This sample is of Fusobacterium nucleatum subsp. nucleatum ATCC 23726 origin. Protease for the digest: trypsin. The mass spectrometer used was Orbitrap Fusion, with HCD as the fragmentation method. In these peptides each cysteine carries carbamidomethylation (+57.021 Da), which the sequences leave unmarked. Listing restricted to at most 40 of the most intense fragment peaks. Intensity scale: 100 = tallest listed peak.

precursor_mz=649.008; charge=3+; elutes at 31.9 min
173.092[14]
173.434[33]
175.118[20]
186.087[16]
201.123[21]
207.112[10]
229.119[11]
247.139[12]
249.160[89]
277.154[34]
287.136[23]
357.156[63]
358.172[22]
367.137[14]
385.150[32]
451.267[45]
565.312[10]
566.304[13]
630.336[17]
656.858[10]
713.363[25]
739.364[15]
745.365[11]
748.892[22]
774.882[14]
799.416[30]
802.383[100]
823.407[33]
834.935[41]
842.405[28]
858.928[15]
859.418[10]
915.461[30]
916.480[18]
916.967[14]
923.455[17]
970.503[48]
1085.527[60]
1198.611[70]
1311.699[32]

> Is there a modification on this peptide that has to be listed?
None to report.

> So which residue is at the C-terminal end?
R (arginine).

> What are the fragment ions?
{"173.092": "int AT", "175.118": "y1", "186.087": "int GQ", "201.123": "int LD-CO", "229.119": "int LD", "249.160": "a2", "277.154": "b2", "287.136": "int TGQ", "358.172": "int ATGQ", "451.267": "y3", "713.363": "y5", "739.364": "b13-NH3^2+", "748.892": "y12^2+", "799.416": "y13^2+", "834.935": "y14^2+", "842.405": "y6", "970.503": "y7", "1085.527": "y8", "1198.611": "y9", "1311.699": "y10"}

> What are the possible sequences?
IYATGQILDKEFDYLR
Conf.: confident, 99%

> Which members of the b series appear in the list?
b2.

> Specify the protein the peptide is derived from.
Autotransporter beta-domain protein (HMPREF0397_1283, D5RDJ8), residues 2064 to 2079.

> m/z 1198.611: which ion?
m/z 1198.611 is identified as y9, representing the last 9 residues (LDKEFDYLR), charge 1+.

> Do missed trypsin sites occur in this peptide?
Yes, 1: after K10.